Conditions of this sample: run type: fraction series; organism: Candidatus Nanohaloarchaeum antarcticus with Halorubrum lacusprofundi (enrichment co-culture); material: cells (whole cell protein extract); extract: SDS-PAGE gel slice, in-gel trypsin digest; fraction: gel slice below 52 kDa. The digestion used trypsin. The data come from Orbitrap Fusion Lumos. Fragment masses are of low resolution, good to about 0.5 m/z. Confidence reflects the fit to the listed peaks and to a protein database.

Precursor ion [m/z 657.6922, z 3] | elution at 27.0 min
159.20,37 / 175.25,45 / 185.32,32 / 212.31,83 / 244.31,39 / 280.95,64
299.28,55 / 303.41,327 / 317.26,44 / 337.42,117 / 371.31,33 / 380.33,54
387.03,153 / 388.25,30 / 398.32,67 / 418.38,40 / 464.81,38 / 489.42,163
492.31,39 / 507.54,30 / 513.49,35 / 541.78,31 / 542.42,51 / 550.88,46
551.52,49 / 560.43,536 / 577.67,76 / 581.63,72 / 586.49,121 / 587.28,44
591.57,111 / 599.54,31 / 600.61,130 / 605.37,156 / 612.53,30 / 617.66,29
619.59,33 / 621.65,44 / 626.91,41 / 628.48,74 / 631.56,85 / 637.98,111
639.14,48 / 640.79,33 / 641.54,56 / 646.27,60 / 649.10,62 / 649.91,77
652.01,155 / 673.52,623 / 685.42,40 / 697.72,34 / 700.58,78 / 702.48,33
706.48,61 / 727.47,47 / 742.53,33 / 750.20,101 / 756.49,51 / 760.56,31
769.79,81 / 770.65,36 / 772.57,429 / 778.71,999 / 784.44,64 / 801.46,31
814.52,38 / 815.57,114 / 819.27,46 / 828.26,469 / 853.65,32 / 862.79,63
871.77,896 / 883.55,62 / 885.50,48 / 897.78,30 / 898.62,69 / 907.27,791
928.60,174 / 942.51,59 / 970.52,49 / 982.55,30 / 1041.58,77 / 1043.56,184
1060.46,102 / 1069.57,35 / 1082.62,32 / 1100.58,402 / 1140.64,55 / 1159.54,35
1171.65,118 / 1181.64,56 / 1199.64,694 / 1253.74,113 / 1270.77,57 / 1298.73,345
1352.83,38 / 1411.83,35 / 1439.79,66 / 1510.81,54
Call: GTASVGVRAEDGVVLAADKR
Chance of being right: 99%
Other possibilities: nothing close
Mods: none
Calculated monoisotopic mass: 1970.0545 Da
Precursor error: +0.1 ppm
Intensity explained: 72%
Bonds covered: 12 of 19
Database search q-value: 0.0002
Neutral mass: 1970.055 Da
Order not fixed by the main ion series: G1-T2, A3-S4, V7-G12
Peak identities: y1 +R at 175.25, y2 +K at 303.41, y3 +D at 418.38, y4 +A at 489.42, y5 +A at 560.43, y6 +L at 673.52, y6++ at 337.42, y7 +V at 772.57, y7++ at 387.03, y14++ at 750.20, y15++ +G at 778.71, y16++ +V at 828.26, y18++ +AS at 907.27, y18+++ at 605.37, b2 +GT at 159.20, b4 +AS at 317.26, b12 at 1100.58, b12++ at 550.88, b13 +V at 1199.64, b13++ at 600.61, b14 +V at 1298.73, b14++ at 649.91, b15 +L at 1411.83, b15++ at 706.48, y8-H2O at 853.65, y15-H2O++ at 769.79, b3-H2O at 212.31, b4-H2O at 299.28, b5-H2O at 398.32, b12-H2O at 1082.62, b13-H2O at 1181.64, b13-H2O++ at 591.57, y17++ or y8 at 871.77, b10 or y9 at 928.60, b11 or y10 at 1043.56, precursor-H2O+++ at 652.01